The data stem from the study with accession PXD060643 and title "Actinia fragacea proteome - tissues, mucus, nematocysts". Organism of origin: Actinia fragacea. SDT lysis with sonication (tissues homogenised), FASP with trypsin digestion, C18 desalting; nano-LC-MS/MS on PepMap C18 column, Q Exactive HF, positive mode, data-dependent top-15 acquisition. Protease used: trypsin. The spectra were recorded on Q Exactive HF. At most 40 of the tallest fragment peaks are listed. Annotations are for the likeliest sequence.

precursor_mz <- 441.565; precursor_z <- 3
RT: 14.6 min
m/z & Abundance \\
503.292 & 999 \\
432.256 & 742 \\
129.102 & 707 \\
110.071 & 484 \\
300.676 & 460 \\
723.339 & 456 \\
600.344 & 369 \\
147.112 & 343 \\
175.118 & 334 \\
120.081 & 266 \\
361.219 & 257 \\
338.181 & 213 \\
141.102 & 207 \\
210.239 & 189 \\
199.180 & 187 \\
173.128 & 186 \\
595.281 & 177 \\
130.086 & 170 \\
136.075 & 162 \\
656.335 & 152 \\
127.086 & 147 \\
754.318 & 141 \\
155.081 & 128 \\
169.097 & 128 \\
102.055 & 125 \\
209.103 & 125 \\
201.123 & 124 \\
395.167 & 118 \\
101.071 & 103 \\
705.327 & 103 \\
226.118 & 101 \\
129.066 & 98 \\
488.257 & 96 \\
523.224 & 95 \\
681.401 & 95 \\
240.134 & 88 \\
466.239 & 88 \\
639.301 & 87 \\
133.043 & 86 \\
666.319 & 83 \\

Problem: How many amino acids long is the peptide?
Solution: It contains 14 residues.

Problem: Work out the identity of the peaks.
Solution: y1 +R = 175.12; y3 +SV = 361.22; y4 +A = 432.26; y5 +A = 503.29; y6 +P = 600.34; y6++ = 300.68; b2 +TV = 201.12; b3 +H = 338.18; b5 +AG = 466.24; b6 +E = 595.28; b7 +A = 666.32; b8 +G = 723.34; b8-H2O = 705.33; a2 = 173.13; internal AG-CO = 101.07; internal GP-CO = 127.09; internal AG = 129.07; internal PA-CO = 141.10; internal GP = 155.08; internal PA = 169.10; internal HA = 209.10; internal AGP = 226.12; internal PAA = 240.13; internal HAGE = 395.17; E immonium = 102.06; H immonium = 110.07

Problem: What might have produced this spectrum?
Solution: TVHAGEAGPAASVR
Reliability: very high, 99%
Other candidates: none